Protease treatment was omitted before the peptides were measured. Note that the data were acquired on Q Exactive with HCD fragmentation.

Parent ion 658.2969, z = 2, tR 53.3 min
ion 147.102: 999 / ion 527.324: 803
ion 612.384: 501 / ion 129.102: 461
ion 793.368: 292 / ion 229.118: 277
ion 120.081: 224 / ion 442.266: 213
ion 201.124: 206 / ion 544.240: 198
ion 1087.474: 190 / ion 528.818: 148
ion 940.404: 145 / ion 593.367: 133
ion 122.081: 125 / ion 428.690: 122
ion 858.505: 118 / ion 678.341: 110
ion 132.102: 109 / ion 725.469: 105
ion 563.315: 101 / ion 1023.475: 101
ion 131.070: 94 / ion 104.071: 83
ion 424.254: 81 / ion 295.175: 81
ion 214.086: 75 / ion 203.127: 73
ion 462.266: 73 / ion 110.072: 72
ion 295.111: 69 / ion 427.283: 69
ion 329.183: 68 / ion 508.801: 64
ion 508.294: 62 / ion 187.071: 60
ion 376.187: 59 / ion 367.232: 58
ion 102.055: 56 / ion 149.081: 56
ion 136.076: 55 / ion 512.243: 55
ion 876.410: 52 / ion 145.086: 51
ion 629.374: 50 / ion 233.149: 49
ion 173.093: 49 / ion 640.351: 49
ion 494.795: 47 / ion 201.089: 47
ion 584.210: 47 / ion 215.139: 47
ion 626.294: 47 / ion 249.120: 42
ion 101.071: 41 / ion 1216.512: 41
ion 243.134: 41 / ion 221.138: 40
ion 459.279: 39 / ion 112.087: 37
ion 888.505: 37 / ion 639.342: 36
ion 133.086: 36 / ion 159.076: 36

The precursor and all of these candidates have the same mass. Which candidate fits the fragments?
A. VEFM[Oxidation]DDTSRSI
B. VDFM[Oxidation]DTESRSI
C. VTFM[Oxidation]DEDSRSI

Candidate A, VEFM[Oxidation]DDTSRSI.

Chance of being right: 0.99
What each peak is: imm(E) at 102.055, imm(R-NH3) at 112.087, imm(F) at 120.081, y1 at 132.102, a2 at 201.124, b2 at 229.118, b3 at 376.187, y4 at 462.266, y9-CH4SO 2+ at 512.243, y9 2+ at 544.240, y5 at 563.315, p-CH4SO 2+ at 626.294, y6 at 678.341, y7 at 793.368, y8-CH4SO at 876.410, y8 at 940.404, y9-CH4SO at 1023.475, y9 at 1087.474, y10 at 1216.512